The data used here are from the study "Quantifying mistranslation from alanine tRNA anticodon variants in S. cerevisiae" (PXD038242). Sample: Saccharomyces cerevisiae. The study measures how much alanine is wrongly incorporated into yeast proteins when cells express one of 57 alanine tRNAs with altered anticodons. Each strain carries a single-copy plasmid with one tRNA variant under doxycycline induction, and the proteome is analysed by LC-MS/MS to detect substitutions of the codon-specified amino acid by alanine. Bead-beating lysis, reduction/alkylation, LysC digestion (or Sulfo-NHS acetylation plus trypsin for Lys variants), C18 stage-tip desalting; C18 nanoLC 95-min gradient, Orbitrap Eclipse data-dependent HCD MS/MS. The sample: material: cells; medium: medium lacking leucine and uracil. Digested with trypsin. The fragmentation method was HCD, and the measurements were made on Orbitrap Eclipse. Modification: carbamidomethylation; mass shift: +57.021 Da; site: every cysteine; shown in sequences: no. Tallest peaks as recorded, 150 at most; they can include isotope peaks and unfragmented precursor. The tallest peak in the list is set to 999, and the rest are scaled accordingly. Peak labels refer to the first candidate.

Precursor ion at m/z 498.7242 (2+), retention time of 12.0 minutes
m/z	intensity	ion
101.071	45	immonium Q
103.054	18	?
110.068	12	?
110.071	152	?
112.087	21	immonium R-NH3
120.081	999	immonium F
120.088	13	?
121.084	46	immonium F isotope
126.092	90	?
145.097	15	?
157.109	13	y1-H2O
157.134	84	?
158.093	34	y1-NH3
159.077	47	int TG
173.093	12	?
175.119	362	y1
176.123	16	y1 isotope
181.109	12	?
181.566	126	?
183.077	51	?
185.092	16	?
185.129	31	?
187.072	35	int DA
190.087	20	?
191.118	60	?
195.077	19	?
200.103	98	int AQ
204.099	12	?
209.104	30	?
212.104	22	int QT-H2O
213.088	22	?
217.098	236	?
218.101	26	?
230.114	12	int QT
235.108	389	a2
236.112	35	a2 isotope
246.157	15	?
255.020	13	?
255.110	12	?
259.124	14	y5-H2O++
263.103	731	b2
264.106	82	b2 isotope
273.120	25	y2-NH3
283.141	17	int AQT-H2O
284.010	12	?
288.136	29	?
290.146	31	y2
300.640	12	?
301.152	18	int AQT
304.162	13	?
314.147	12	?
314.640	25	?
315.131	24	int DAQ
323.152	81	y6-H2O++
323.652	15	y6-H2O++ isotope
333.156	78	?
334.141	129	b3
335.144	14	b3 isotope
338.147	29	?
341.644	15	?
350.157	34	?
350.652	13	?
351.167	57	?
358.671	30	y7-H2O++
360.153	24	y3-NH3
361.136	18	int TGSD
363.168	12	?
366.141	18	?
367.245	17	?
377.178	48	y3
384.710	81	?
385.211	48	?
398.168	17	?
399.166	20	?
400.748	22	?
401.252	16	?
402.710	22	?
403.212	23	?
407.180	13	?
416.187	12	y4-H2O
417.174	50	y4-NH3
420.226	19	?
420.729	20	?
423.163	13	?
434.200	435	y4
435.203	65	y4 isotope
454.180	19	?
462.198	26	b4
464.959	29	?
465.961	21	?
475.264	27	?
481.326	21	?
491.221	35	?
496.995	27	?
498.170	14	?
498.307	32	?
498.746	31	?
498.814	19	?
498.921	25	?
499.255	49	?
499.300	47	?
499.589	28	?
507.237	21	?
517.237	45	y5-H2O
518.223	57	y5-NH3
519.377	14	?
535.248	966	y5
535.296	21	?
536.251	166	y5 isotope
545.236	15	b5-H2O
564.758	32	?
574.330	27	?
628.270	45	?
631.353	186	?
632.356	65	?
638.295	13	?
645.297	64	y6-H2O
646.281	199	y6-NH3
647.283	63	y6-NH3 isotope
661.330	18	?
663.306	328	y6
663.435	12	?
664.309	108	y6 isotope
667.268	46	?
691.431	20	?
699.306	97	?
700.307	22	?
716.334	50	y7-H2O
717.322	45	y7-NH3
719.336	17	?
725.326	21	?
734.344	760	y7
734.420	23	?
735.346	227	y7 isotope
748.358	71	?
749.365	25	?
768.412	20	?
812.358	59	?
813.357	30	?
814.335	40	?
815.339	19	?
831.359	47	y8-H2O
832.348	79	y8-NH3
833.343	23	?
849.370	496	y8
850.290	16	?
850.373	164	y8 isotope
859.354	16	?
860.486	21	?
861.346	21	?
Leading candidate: FDAQTGSDR - confident, 99%
Mods: none; Mass error: +3.0 ppm; Explained intensity: 71%; Bond coverage: 8 of 8; Source protein: 26S proteasome regulatory subunit 6B homolog (RPT3, P33298); Protein positions: 282-290; Species: Saccharomyces cerevisiae; Observed mass: 995.434 Da